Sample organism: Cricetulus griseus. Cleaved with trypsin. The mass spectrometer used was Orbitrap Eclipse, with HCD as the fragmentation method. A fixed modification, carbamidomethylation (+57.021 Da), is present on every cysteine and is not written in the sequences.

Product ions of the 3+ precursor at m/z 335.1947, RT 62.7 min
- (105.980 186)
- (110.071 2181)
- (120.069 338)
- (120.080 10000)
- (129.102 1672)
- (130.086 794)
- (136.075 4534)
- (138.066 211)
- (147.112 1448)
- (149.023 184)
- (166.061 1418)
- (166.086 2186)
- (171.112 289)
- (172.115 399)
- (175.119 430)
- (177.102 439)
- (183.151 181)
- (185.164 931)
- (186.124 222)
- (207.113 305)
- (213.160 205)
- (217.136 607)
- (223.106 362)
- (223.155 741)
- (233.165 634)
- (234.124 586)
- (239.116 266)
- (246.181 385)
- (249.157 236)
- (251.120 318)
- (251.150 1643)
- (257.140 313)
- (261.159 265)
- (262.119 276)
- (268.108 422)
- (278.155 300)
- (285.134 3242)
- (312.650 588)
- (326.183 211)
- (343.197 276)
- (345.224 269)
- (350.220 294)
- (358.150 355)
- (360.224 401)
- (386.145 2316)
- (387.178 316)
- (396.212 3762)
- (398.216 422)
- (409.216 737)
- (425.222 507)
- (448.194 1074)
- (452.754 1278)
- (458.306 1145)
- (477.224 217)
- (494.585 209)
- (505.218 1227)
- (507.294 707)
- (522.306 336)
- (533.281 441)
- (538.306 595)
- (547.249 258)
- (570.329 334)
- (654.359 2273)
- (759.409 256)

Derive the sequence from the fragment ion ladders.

With a charge of 3+, the precursor at m/z 335.1947 amounts to 1002.562 Da as a neutral molecule.

Start at 19.018 (water plus a proton) and follow the y series from the C-terminus:
y1 147.112: +128.094 = K
y2 246.181: +99.069 = V
y3 360.224: +114.043 = N
y4 507.294: +147.070 = F
y5 654.359: +147.065 = F
Between the last y ion and the whole peptide (MH+): 349.21 = an open gap

b series read N-terminus first; origin at a proton (1.007):
b2 213.160: +212.153 = possibly L/I + V
b3 350.220: +137.060 = H

Reading, N- to C-terminus: <212.153>HFFNVK (unresolved stretches are given as masses).

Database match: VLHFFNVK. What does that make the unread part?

The gap of 212.153 is VL, calculated 212.152.
The peptide's calculated mass is 1002.565 Da.

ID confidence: firm
Peak labels: immonium F = 120.080, y6 2+ = 396.212, HF internal = 285.134, y5 = 654.359, immonium H = 110.071, y1-H2O = 129.102, LH internal = 251.150, y1 = 147.112, y7 2+ = 452.754, a2 = 185.164, y1-NH3 = 130.086, LH-CO internal = 223.155, y4 = 507.294, FN-CO internal = 234.124, LHF internal = 398.216, y3 = 360.224, y2 = 246.181, HF-CO internal = 257.140, b3 = 350.220, y3-NH3 = 343.197, FN internal = 262.119, b2 = 213.160